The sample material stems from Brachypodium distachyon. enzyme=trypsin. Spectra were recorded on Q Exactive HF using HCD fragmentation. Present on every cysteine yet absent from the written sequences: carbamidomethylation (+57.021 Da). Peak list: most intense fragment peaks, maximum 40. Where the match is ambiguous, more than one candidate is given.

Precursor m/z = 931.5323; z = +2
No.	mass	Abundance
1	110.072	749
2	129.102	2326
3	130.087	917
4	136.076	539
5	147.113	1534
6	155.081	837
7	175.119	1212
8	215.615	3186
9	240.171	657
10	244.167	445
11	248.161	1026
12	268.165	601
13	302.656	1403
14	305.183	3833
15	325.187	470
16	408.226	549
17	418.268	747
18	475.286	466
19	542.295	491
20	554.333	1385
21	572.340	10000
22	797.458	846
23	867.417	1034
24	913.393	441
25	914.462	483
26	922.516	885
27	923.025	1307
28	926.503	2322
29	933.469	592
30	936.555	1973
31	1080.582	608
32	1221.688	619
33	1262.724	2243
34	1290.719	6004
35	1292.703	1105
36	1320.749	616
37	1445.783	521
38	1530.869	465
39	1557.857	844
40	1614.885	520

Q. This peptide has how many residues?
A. Its length is 19 residues.

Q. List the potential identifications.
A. LSGGQVVREPGPLPGIGTK
Est. probability: 99%

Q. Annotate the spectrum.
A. y1-H2O (129.10), y1-NH3 (130.09), y1 (147.11), int PG (155.08), y2 (248.16), int GPL (268.17), y3 (305.18), int PGIG (325.19), y4 (418.27), y5 (475.29), b6 (542.30), y6-H2O (554.33), y6 (572.34), b8 (797.46), parent-H2O 2+ (922.52), parent-NH3 2+ (923.03), b9 (926.50), y10 (936.56), b11 (1080.58), y12 (1221.69), a13 (1262.72), b13 (1290.72), y13 (1320.75), y15-NH3 (1530.87), b16 (1557.86), b17 (1614.89)